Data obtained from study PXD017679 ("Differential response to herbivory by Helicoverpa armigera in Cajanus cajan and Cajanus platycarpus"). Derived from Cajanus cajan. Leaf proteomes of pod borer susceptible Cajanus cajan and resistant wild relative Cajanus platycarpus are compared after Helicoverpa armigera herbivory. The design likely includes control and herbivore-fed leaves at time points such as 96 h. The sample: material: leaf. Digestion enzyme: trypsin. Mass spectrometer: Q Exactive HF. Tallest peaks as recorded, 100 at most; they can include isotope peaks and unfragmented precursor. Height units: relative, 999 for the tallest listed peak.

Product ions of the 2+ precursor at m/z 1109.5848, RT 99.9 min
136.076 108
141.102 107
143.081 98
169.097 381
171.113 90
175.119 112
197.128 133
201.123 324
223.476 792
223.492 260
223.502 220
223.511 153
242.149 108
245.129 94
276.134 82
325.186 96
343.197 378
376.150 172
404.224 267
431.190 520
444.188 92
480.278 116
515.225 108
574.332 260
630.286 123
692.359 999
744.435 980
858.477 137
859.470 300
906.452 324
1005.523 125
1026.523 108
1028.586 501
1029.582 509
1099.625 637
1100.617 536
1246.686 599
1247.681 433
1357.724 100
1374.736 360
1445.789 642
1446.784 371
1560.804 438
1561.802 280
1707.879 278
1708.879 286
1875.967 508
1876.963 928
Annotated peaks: internal PA-CO 141.102 | b2 143.081 | internal PA 169.097 | internal AV 171.113 | y1 175.119 | internal VT 201.123 | b3 242.149 | internal QF 276.134 | b4-H2O 325.186 | b4 343.197 | y4 404.224 | internal PAFD 431.190 | y6 574.332 | internal PAFDAQ 630.286 | y8 744.435 | y9 858.477 | y11 1028.586 | y11 13C 1029.582 | y12 1099.625 | y13 1246.686 | y13 13C 1247.681 | y14-NH3 1357.724 | y14 1374.736 | y15 1445.789 | y15 13C 1446.784 | y16 1560.804 | y16 13C 1561.802 | y17 1707.879 | y17 13C 1708.879 | y19 1875.967 | y19 13C 1876.963
Proposed peptides:
1. AAVTPAFDAQFAGLNGLGISAAR | 0.99
PTMs: none; Formula: C99H156N28O30; Monoisotopic mass: 2217.1542 Da; Matched intensity: 70%; Bonds covered: 15 of 22; Observed mass: 2217.155 Da; Order taken from the database: P5-A6, G13-L14, G16-L17, G18-I19, S20-A22